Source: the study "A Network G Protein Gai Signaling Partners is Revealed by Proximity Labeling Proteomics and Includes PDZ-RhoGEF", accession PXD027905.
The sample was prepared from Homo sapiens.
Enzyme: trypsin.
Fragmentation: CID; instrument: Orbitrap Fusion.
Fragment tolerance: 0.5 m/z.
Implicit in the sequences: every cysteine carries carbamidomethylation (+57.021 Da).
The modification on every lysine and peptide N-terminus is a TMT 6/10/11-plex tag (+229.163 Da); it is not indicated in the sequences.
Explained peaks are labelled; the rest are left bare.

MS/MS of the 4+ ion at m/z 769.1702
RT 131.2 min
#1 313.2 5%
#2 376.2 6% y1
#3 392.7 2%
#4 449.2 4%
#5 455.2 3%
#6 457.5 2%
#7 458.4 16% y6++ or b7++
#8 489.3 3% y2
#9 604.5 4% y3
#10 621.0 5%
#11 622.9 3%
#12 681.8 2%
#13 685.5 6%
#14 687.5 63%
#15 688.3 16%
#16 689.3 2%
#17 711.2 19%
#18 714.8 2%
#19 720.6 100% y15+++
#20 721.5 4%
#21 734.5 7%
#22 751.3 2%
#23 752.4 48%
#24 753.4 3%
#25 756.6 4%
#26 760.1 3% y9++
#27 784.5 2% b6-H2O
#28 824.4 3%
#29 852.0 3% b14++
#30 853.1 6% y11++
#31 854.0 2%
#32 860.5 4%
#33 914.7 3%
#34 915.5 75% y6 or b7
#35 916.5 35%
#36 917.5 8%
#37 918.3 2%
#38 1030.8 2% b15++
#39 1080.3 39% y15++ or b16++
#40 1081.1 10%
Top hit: GDVDVSLPEVEGEM[+15.9949]KVPDVDIK
Confidence in the match: almost certain, 99%
Calculated mass: 3072.6509 Da | Mass error: +0.3 ppm | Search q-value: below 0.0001 | Taxon: Homo sapiens | Observed mass: 3072.652 Da